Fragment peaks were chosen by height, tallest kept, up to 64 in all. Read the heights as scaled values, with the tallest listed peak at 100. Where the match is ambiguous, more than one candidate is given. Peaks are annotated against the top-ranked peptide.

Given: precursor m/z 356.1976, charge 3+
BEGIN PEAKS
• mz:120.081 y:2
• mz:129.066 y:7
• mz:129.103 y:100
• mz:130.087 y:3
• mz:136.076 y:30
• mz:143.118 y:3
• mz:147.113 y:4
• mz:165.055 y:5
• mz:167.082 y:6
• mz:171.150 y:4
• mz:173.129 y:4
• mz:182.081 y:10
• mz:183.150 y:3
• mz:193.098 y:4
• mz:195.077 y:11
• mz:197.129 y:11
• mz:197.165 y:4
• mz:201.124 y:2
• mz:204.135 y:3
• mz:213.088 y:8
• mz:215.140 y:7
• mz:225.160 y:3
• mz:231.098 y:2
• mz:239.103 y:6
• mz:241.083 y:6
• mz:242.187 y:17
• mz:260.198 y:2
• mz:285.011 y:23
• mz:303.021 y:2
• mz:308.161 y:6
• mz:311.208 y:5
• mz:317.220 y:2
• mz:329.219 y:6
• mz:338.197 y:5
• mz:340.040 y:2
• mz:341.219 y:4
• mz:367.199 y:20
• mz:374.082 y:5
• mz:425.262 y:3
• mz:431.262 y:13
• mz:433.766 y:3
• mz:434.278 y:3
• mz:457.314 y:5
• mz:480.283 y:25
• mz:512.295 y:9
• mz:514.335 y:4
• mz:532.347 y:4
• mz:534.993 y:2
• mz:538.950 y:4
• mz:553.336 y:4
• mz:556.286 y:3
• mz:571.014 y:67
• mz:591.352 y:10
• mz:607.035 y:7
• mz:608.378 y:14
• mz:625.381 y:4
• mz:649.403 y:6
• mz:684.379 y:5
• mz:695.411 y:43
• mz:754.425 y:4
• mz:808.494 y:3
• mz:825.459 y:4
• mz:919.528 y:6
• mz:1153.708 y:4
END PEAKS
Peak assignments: 182.081 [y1] | 239.103 [y2] | 367.199 [y3] | 480.283 [y4] | 608.378 [y5] | 695.411 [y6] | 808.494 [y7] | 591.352 [y5-NH3] | 919.528 [y8-H2O] | 241.083 [b2-H2O] | 231.098 [a2] | 311.208 [int. ISK-H2O] | 329.219 [int. ISK] | 457.314 [int. SKLK] | 136.076 [Imm-Y]
Leading candidate: EEISKLKGY (0.99)
Mods: none; Theoretical neutral mass: 1065.5706 Da; Cleavages seen: 7 of 8; Protein match: Zinc finger E-box-binding homeobox 2 (ZEB2, O60315); Residues: 481-489; Species: Homo sapiens; Precursor neutral mass: 1065.571 Da; Order taken from the database: none

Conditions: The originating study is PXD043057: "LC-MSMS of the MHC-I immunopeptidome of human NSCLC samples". The sample analysed here came from Homo sapiens. These peptides were analyzed without prior protease digestion. Instrument = orbitrap.